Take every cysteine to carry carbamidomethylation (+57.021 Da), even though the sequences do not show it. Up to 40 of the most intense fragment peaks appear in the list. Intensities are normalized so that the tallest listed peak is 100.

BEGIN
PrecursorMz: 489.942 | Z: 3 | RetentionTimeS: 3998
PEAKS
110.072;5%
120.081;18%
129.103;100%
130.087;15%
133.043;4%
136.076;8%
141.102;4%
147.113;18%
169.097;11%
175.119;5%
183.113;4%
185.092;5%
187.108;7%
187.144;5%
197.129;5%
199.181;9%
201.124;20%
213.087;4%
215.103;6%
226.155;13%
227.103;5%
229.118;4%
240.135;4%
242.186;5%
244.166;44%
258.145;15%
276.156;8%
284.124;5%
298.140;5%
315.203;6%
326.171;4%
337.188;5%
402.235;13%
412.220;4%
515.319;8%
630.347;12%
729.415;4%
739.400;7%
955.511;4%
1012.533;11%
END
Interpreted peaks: 147.113 y(1) +K; 244.166 y(2) +P; 315.203 y(3) +A; 402.235 y(4) +S; 515.319 y(5) +I; 630.347 y(6) +D; 729.415 y(7) +V; 955.511 y(9) +PE; 1012.533 y(10) +G; 215.103 b(2) +VD; 739.400 b(7); 129.103 y(1)-H2O; 130.087 y(1)-NH3; 226.155 y(2)-H2O; 187.108 a(2); 284.124 internal GPE; 326.171 internal PEV; 412.220 internal KGPE
Suggested sequence: VDLKGPEVDISAPK
Estimated probability: 99%
Other candidates: none found
Elemental formula: C65H110N16O22 | Matched intensity: 64% | Cleavages seen: 10 of 13 | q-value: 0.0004 | Source protein: AHNAK nucleoprotein (Ahnak, E9Q616) | Location: 3055-3068 | Observed mass: 1466.804 Da

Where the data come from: In terms of species, the sample is from Mus musculus. Experimental condition: strain: C57BL/6J; material: isolated lung alveolar type 2 cells; genotype: wild type (WT/CreERT). The proteins underwent trypsin digestion. The instrument in this experiment was Q Exactive HF; ions were fragmented by HCD.